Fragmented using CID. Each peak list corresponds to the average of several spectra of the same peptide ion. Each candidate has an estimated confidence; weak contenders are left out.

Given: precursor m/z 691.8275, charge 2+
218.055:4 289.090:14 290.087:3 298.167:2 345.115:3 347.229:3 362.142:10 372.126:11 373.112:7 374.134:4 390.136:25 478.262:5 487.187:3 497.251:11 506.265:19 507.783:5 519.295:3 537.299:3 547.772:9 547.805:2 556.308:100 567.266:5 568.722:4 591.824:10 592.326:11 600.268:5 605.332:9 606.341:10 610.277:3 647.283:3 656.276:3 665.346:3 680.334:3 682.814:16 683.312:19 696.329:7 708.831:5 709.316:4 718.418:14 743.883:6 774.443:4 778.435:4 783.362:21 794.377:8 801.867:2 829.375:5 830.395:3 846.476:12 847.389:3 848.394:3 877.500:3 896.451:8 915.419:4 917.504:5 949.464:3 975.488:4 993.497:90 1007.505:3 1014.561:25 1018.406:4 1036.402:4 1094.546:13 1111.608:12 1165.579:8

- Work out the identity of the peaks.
  y3 (347.229) | y4 (478.262) | y6 (696.329) | y7 (783.362) | y8 (896.451) | y9 (993.497) | y9++ (497.251) | y10 (1094.546) | y10++ (547.772) | y11 (1165.579) | b2 (218.055) | b3 (289.090) | b4 (390.136) | b5 (487.187) | b6 (600.268) | b10 (1036.402) | y9-H2O (975.488) | b4-H2O (372.126) | b10-H2O (1018.406) | a4 (362.142) | p-H2O++ (682.814) | p-NH3++ (683.312) | internal PIS (298.167) | internal PISSMM (647.283)

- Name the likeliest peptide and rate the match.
  C(cam)GATPISSMMTVK 0.99

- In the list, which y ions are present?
  y3, y4, y6, y7, y8, y9, y10 and y11.

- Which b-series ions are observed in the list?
  b2, b3, b4, b5, b6 and b10.

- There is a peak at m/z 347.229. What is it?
  Peak m/z 347.229 -> y3: the last 3 residues (TVK), charge 1+.